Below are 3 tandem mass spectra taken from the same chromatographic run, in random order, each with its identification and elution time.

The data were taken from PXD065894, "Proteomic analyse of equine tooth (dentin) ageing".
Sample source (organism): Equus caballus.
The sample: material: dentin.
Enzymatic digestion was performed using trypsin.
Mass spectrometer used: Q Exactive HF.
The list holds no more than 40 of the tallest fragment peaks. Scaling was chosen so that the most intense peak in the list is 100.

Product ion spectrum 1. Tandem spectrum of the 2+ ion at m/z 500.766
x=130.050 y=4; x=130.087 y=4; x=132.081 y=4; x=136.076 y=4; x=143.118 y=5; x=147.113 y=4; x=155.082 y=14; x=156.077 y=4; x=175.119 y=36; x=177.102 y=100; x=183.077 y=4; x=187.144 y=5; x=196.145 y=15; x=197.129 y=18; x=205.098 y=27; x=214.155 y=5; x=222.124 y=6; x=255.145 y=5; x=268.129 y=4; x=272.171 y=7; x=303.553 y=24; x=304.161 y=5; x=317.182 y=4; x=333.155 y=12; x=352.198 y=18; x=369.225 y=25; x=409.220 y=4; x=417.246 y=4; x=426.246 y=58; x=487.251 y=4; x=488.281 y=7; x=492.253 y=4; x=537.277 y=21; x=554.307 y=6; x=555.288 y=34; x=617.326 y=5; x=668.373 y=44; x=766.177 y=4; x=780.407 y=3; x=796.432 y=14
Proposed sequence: GFQIQ[Deamidated]GPPR
Probability: 98%
Other possibilities: none
Explained peaks: 177.102: a2, 426.246: y4, 668.373: y6, 175.119: y1, 555.288: y5, 205.098: b2, 369.225: y3, 352.198: y3-NH3, 796.432: y7, 155.082: int GP, 333.155: b3, 272.171: y2, 255.145: y2-NH3, 409.220: y4-NH3, 492.253: parent-NH3(2+)
Elution time: 40.6 minutes

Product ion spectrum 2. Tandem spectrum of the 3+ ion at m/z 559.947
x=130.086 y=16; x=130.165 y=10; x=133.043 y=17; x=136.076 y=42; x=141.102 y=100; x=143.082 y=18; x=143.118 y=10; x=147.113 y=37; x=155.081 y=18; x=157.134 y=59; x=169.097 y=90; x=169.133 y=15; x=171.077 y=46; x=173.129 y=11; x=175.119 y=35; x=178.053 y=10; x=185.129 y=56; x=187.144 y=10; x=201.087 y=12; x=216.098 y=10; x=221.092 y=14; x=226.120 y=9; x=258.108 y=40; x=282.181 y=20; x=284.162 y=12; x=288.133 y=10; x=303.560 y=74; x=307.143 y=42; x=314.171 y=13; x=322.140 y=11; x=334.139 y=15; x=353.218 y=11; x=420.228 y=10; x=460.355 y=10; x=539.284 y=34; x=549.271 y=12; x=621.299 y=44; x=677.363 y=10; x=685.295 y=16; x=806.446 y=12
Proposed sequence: PALAADFAEDKEIC[Carbamidomethyl]K
Probability: 99%
Other possibilities: none
Explained peaks: 141.102: a2, 169.097: b2, 157.134: int AL-CO, 185.129: int AL, 307.143: y2, 258.108: int AAD, 147.113: y1, 539.284: b6, 282.181: b3, 143.082: int AA, 133.043: imm. C(cam), 130.086: y1-NH3, 334.139: int ADF, 549.271: y4, 201.087: int AE, 353.218: b4, 677.363: y5, 420.228: y3
Elution time: 43.4 minutes

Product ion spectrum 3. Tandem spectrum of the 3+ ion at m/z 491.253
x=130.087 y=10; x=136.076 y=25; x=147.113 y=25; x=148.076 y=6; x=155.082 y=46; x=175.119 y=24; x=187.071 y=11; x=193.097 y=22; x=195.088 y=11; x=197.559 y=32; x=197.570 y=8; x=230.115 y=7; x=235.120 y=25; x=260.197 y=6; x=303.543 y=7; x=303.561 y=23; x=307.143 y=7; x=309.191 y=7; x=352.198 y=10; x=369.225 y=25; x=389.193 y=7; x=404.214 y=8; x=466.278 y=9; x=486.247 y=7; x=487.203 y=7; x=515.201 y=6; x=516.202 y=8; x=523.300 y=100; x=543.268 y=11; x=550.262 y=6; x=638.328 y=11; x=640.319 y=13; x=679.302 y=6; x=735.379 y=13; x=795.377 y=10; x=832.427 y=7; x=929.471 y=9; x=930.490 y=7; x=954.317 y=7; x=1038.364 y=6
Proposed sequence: GPPPHGPPPDGPPPR
Probability: 99%
Other possibilities: none
Explained peaks: 523.300: y5, 155.082: b2, 235.120: int PH, 369.225: y3, 175.119: y1, 640.319: b7, 735.379: y7, 638.328: y6, 195.088: int HG, 543.268: b6, 352.198: y3-NH3, 466.278: y4, 832.427: y8, 486.247: b5, 389.193: int PPHG
Elution time: 30.8 minutes